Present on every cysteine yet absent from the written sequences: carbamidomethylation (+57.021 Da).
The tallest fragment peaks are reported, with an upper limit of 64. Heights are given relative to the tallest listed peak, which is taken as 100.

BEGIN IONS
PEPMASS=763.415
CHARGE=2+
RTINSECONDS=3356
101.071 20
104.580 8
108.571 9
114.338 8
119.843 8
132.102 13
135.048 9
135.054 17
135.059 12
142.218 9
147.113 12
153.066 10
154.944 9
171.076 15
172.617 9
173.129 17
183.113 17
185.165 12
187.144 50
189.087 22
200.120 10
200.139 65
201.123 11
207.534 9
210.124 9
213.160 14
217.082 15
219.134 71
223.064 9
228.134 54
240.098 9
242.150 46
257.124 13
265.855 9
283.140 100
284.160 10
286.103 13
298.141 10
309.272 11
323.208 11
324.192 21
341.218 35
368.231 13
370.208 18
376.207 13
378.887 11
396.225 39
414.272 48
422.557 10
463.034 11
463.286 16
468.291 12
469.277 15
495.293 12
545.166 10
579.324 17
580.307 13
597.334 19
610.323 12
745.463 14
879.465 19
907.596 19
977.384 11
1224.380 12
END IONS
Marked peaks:
132.102  y1
219.134  y2
228.134  b2
341.218  b3
469.277  b4
597.334  b5
879.465  b8
201.123  y2-18
210.124  b2-18
323.208  b3-18
324.192  b3-17
579.324  b5-18
580.307  b5-17
101.071  a1
200.139  a2
283.140  int QPG
370.208  int LQQ
396.225  int PGQL
495.293  int PGQLV
610.323  int PGQLVD
Plausible peptides: {"QVLQQPGQLVDTSL": "99%"}
Mods: none | Formula: C66H112N18O23 | Monoisotopic mass: 1524.8148 Da | Explained intensity: 47% | Backbone bonds with an ion: 7 of 13 | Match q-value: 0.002 | Taxon: Mus musculus | Stretches of unproven order: Q1-V2, P6-Q8, L9-T12

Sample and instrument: Source species: Mus musculus. enzyme=trypsin. Fragmentation used: HCD.